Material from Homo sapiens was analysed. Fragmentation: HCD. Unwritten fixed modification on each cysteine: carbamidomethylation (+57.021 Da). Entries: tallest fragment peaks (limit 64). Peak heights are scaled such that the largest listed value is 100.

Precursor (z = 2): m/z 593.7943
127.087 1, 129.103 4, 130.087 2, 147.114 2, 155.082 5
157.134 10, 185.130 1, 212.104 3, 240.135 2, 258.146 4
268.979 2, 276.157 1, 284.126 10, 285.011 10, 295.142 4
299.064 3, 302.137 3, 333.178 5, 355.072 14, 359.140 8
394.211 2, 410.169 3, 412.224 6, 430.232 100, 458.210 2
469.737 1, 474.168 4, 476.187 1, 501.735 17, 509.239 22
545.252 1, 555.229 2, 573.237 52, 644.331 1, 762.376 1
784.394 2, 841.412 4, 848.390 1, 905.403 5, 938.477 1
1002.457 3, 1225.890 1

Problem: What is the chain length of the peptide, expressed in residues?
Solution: It contains 12 residues.

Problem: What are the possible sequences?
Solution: AIPGGM(ox)VDPGEK
Conf.: high

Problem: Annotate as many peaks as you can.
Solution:
- int(PG-CO), 127.087
- y1-H2O, 129.103
- y1-NH3, 130.087
- y1, 147.114
- int(PG), 155.082
- a2, 157.134
- b2, 185.130
- int(PGG), 212.104
- y2-H2O, 258.146
- y2, 276.157
- int(PGE), 284.126
- y3, 333.178
- int(PGGM(ox)), 359.140
- y4-H2O, 412.224
- y4, 430.232
- int(PGGM(ox)V), 458.210
- y10-CH4SO(2+), 469.737
- y10(2+), 501.735
- y5, 545.252
- int(PGGM(ox)VD), 573.237
- y6, 644.331
- y8-CH4SO, 784.394
- y9-CH4SO, 841.412
- y8, 848.390
- y9, 905.403
- y10, 1002.457

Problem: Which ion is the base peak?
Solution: The ion y4 accounts for m/z 430.232: the last 4 residues (PGEK), charge 1+.